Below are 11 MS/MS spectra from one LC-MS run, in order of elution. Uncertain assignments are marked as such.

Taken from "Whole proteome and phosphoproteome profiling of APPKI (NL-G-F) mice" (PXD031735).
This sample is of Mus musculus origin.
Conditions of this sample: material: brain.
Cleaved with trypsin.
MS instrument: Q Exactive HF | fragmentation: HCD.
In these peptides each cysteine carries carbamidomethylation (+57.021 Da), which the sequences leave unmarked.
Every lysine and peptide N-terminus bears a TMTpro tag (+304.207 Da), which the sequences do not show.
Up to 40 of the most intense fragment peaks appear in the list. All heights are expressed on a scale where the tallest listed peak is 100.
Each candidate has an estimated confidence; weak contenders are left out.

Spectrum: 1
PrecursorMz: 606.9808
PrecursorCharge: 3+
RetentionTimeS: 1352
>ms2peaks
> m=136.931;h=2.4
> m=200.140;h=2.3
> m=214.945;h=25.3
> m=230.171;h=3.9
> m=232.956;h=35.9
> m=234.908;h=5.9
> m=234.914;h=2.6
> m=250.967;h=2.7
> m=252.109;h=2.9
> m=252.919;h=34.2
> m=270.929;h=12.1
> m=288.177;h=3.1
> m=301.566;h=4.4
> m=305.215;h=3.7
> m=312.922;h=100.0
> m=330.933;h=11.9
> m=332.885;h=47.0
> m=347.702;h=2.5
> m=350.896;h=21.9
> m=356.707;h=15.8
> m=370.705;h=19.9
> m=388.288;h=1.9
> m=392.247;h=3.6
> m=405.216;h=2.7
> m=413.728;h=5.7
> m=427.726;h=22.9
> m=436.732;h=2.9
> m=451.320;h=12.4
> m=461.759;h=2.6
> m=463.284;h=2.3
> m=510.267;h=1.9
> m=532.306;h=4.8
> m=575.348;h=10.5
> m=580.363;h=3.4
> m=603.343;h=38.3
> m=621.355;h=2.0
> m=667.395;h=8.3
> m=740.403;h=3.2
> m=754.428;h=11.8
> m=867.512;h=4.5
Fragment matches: 451.320: y1+, 580.363: y2+, 667.395: y3+, 754.428: y4+, 867.512: y5+, 392.247: b1+, 463.284: b2+, 532.306: b3-H3PO4+, 603.343: b4-H3PO4+, 740.403: b5-H3PO4+, 370.705: b5-H3PO4++, 427.726: b6-H3PO4++, 305.215: tag ion
Peptide matches: {"SAS[Phospho]AHNLSSEK": "firm, 99%"}

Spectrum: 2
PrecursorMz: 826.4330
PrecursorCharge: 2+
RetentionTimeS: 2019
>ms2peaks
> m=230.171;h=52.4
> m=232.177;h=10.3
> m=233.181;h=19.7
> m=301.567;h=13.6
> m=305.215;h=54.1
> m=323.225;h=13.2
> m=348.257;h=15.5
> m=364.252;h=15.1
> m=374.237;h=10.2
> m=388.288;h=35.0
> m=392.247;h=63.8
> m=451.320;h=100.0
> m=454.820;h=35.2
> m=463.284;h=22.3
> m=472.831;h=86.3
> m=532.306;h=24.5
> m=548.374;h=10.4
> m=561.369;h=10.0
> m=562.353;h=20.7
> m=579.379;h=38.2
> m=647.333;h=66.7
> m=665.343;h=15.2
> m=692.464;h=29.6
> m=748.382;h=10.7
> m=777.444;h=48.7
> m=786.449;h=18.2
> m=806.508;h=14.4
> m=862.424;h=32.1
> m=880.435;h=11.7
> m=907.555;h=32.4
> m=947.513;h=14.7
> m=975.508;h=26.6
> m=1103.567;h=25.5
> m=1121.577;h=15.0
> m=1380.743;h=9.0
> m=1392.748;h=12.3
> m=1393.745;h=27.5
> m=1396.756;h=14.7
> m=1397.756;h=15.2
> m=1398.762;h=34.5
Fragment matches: 451.320: y1+, 579.379: y2+, 692.464: y3+, 806.508: y4+, 907.555: y5+, 392.247: b1+, 463.284: b2+, 561.369: y2-H2O+, 562.353: y2-NH3+, 532.306: b3-H3PO4+, 647.333: b4-H3PO4+, 748.382: b5-H3PO4+, 862.424: b6-H3PO4+, 975.508: b7-H3PO4+, 1103.567: b8-H3PO4+, 364.252: a1+, 777.444: parent-H3PO4++, 305.215: tag ion
Peptide matches: {"SAS[Phospho]DTNLQK": "good, 85%", "SASDT[Phospho]NLQK": "speculative, 15%"}
The doubt is over which residue is modified.

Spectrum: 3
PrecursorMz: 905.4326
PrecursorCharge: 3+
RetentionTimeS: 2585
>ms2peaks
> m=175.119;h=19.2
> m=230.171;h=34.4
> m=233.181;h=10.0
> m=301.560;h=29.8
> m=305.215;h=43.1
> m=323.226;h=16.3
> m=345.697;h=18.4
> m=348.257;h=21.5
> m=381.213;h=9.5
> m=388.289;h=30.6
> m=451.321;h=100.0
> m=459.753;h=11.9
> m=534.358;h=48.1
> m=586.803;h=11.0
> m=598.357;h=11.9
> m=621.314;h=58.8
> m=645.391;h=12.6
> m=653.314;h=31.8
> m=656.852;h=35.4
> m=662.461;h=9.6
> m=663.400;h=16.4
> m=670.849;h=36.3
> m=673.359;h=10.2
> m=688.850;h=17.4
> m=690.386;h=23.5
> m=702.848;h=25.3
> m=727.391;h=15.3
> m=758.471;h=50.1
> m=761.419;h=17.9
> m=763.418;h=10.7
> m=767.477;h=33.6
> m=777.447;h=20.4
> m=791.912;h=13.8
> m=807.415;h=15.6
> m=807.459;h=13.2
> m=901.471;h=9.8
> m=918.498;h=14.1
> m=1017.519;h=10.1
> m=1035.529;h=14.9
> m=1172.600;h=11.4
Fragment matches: 451.321: y1+, 598.357: y2+, 690.386: b3+, 345.697: b3++, 918.498: b5+, 459.753: b5++, 534.358: y2-CH4SO+, 663.400: y3-CH4SO+, 777.447: y4-CH4SO+, 1035.529: y6-CH4SO+, 673.359: b3-NH3+, 901.471: b5-NH3+, 1172.600: b8-CH4SO+, 653.314: b9-H3PO4++, 702.848: b10-H3PO4++, 305.215: tag ion
Peptide matches: {"NRDVEM[Oxidation]GNS[Phospho]VIEENEM[Oxidation]K": "good, 90%"}

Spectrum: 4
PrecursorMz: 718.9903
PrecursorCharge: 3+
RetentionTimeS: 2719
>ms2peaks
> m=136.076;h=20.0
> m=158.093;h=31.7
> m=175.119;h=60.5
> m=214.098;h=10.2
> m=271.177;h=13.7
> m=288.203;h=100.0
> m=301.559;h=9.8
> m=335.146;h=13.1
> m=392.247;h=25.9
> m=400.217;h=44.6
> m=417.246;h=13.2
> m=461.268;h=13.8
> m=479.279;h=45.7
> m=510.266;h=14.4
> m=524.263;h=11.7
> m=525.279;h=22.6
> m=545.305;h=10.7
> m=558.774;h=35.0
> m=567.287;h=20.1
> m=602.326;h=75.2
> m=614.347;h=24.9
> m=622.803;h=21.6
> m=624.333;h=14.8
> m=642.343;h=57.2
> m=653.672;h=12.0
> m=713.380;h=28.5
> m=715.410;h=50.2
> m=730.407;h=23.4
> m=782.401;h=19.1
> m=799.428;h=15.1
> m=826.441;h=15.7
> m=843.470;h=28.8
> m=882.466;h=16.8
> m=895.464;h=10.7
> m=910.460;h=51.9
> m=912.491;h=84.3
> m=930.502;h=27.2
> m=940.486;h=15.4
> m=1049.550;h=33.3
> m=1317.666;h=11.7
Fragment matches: 175.119: y1+, 288.203: y2+, 417.246: y3+, 545.305: y4+, 602.326: y5+, 715.410: y6+, 843.470: y7+, 392.247: b1+, 479.279: b2+, 642.343: b3+, 713.380: b4+, 158.093: y1-NH3+, 271.177: y2-NH3+, 400.217: y3-NH3+, 826.441: y7-NH3+, 912.491: y8-H3PO4+, 1049.550: y9-H3PO4+, 525.279: y9-H3PO4++, 461.268: b2-H2O+, 624.333: b3-H2O+, 782.401: b5-H3PO4+, 910.460: b6-H3PO4+, 524.263: b7-H3PO4++, 614.347: a3+, 136.076: imm. Y
Peptide matches: {"SSYAS[Phospho]QHS[Phospho]QLGQELR": "firm, 99%"}

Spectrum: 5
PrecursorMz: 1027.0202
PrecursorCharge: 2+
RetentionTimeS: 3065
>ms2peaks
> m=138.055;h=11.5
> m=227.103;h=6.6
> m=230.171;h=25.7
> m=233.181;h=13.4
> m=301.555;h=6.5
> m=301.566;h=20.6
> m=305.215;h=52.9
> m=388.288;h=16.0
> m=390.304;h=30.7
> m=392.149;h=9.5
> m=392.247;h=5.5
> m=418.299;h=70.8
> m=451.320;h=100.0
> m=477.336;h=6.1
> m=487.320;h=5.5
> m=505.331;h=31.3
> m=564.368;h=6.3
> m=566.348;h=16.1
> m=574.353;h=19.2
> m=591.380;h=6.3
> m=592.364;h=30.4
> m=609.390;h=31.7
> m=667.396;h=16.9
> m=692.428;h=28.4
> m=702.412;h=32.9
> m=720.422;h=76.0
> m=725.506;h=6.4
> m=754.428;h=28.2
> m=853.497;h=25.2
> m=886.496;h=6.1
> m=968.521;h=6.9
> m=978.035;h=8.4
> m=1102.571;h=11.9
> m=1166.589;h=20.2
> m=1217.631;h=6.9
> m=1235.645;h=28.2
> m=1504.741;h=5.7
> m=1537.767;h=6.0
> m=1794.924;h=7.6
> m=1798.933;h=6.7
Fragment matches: 451.320: y1+, 566.348: y2+, 667.396: y3+, 754.428: y4+, 853.497: y5+, 968.521: y6+, 418.299: b1+, 505.331: b2+, 592.364: b3+, 720.422: b4+, 1235.645: y9-H3PO4+, 1537.767: y12-H3PO4+, 487.320: b2-H2O+, 574.353: b3-H2O+, 702.412: b4-H2O+, 886.496: b6-H3PO4+, 1102.571: b8-H3PO4+, 1504.741: b12-H3PO4+, 390.304: a1+, 477.336: a2+, 564.368: a3+, 692.428: a4+, 978.035: parent-H3PO4++, 305.215: tag ion
Peptide matches: {"LSSQPS[Phospho]TDVSTDK": "fair, 80%", "LSSQPST[Phospho]DVSTDK": "speculative, 15%"}
The doubt is over which residue is modified.

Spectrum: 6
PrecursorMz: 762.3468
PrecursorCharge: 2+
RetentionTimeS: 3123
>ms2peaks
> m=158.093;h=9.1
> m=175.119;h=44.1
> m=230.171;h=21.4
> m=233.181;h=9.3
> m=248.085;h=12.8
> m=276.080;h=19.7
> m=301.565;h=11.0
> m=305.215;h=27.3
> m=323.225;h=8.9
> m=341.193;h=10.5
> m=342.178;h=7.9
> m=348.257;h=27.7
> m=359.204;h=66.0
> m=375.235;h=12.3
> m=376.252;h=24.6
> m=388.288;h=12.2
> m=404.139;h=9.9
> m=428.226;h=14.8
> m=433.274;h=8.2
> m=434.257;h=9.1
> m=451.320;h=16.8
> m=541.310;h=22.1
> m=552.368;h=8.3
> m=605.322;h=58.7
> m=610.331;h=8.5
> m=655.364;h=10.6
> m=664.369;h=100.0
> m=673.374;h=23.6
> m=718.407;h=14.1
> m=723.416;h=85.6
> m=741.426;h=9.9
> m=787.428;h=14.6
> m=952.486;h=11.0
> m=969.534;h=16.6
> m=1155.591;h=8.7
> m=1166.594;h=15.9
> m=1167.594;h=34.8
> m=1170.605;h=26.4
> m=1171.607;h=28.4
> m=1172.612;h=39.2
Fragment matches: 175.119: y1+, 359.204: y3+, 376.252: b1+, 433.274: b2+, 605.322: b4+, 718.407: b5+, 158.093: y1-NH3+, 341.193: y3-H2O+, 342.178: y3-NH3+, 428.226: y4-H3PO4+, 541.310: y5-H3PO4+, 787.428: b6-H3PO4+, 348.257: a1+, 305.215: tag ion
Peptide matches: {"AGGDLS[Phospho]LS[Phospho]PSR": "firm, 99%"}

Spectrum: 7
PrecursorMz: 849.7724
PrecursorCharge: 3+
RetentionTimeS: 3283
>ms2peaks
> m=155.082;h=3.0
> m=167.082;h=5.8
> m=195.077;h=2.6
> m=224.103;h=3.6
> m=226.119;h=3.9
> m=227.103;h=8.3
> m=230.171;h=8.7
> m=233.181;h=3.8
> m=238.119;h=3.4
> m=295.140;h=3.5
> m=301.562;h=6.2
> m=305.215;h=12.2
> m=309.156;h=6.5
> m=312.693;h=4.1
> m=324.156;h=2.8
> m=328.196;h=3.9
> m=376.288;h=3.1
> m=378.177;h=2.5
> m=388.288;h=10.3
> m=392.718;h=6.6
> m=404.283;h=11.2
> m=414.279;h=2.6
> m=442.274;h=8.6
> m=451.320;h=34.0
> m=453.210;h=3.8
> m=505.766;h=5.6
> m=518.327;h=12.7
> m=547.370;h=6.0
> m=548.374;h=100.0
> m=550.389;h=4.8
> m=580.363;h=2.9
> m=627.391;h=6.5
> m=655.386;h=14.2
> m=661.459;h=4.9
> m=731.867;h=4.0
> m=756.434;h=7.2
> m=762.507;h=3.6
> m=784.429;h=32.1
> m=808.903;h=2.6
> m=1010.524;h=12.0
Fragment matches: 451.320: y1+, 548.374: y2+, 661.459: y3+, 762.507: y4+, 404.283: b1+, 518.327: b2+, 655.386: b3+, 328.196: b3++, 784.429: b4+, 392.718: b4++, 1010.524: b6+, 505.766: b6++, 731.867: b12-H3PO4++, 808.903: b14-H3PO4++, 376.288: a1+, 627.391: a3+, 756.434: a4+, 155.082: int(PG), 226.119: int(PGA), 227.103: int(EP), 324.156: int(PEP), 305.215: tag ion
Peptide matches: {"VNHEPEPASGAS[Phospho]PGATIPK": "good, 85%", "VNHEPEPAS[Phospho]GASPGATIPK": "speculative, 15%"}
The doubt is over which residue is modified.

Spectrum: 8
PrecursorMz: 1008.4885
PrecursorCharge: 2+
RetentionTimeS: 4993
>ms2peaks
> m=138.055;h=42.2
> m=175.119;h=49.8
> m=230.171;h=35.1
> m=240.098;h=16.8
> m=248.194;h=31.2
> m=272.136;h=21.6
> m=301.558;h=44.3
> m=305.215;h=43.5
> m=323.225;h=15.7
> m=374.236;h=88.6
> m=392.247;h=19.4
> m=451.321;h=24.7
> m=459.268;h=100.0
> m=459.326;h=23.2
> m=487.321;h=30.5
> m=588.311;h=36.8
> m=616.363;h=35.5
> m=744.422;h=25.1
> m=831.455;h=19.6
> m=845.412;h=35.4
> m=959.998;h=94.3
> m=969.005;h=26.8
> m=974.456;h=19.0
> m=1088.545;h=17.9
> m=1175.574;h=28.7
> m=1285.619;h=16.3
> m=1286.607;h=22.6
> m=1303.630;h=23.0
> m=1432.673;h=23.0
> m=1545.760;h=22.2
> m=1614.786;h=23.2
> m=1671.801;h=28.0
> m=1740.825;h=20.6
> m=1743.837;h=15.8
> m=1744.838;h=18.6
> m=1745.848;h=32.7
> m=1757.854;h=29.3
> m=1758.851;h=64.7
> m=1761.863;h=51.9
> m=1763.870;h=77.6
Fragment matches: 175.119: y1+, 459.268: y4+, 588.311: y5+, 845.412: y7+, 974.456: y8+, 272.136: y2-NH3+, 487.321: b2-H3PO4+, 616.363: b3-H3PO4+, 744.422: b4-H3PO4+, 831.455: b5-H3PO4+, 305.215: tag ion
Peptide matches: {"S[Phospho]IEQSIEQEEGLNR": "firm, 99%"}

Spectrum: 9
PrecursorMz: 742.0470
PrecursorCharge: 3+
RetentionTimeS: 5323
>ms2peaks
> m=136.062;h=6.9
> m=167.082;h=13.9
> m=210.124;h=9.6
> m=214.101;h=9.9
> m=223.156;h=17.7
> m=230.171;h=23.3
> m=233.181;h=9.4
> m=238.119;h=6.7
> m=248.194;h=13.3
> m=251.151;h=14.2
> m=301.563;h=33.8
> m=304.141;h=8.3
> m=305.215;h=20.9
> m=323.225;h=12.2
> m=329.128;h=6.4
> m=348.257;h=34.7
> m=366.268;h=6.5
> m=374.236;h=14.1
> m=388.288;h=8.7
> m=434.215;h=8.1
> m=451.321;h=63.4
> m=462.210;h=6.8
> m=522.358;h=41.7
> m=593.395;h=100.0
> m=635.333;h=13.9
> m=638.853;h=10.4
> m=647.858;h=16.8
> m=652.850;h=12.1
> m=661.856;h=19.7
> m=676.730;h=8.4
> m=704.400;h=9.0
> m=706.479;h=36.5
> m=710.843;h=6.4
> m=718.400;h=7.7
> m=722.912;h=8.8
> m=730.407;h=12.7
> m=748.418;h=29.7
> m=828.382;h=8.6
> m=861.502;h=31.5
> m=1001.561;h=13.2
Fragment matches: 451.321: y1+, 522.358: y2+, 593.395: y3+, 706.479: y4+, 635.333: b4-H3PO4+, 748.418: b5-H3PO4+, 828.382: b5-H2O+, 861.502: b6-H3PO4+, 710.843: b11-H3PO4++, 223.156: int(HI-CO), 251.151: int(HI), 305.215: tag ion
Peptide matches: {"S[Phospho]SSSLLAS[Phospho]PSHIAAK": "tentative, 50%", "S[Phospho]SSSLLASPS[Phospho]HIAAK": "speculative, 15%", "SSS[Phospho]SLLAS[Phospho]PSHIAAK": "speculative, 15%", "SS[Phospho]SSLLAS[Phospho]PSHIAAK": "speculative, 10%"}
The doubt is over which residue is modified.

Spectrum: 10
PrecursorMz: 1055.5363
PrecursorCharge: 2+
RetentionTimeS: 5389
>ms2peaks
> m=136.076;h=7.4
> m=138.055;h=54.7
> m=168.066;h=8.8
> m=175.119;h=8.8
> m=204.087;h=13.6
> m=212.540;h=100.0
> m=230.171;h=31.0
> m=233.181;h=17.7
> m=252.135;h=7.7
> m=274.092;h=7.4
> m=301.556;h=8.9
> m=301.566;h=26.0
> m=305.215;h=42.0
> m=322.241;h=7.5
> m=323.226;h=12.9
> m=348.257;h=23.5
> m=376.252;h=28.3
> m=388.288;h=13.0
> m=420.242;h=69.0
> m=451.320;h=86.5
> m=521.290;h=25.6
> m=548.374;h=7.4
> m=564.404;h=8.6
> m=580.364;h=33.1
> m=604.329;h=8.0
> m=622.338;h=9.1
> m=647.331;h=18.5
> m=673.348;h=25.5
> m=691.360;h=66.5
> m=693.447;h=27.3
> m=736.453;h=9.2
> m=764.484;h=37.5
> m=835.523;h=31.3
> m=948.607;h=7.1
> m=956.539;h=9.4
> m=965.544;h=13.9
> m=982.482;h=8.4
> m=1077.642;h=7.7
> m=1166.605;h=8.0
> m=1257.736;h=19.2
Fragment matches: 451.320: y1+, 580.364: y2+, 693.447: y3+, 764.484: y4+, 835.523: y5+, 948.607: y6+, 1077.642: y7+, 420.242: b1+, 521.290: b2+, 622.338: b3+, 1257.736: y9-CH4SO+, 604.329: b3-H2O+, 691.360: b4-H3PO4+, 305.215: tag ion
Peptide matches: {"DTTS[Phospho]PM[Oxidation]ELAALEK": "firm, 98%"}

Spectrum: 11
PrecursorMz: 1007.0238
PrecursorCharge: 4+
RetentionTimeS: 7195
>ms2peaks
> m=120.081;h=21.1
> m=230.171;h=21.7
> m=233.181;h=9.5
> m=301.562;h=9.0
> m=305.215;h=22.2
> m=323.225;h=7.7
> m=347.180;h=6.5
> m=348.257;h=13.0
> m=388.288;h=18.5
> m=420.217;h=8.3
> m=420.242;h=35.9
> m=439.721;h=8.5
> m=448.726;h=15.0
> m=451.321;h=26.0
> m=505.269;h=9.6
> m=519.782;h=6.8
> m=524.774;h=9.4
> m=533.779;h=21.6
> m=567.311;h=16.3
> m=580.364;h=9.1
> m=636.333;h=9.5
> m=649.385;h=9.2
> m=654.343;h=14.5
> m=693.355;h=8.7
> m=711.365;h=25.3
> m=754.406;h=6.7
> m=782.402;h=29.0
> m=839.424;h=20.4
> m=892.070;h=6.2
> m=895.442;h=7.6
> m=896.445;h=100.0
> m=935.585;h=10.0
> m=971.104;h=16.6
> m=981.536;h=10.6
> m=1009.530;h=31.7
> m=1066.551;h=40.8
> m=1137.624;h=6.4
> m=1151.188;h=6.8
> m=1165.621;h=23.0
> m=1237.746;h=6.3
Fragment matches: 451.321: y1+, 580.364: y2+, 420.242: b1+, 567.311: b2+, 654.343: b3+, 711.365: b4+, 782.402: b5+, 839.424: b6+, 896.445: b7+, 1009.530: b8+, 1066.551: b9+, 1165.621: b10+, 649.385: y3-H3PO4+, 636.333: b3-H2O+, 693.355: b4-H2O+, 754.406: a5+, 981.536: a8+, 1137.624: a10+, 120.081: imm. F, 305.215: tag ion
Peptide matches: {"DFSGAGGIGVFSESSSVAS[Phospho]KLSSKS[Phospho]EK": "speculative, 10%", "DFSGAGGIGVFSESSSVASKLS[Phospho]SKS[Phospho]EK": "speculative, 10%", "DFSGAGGIGVFSESSSVASKLSS[Phospho]KS[Phospho]EK": "speculative, 10%", "DFSGAGGIGVFSES[Phospho]SSVASKLSSKS[Phospho]EK": "speculative, 10%"}
The doubt is over which residue is modified.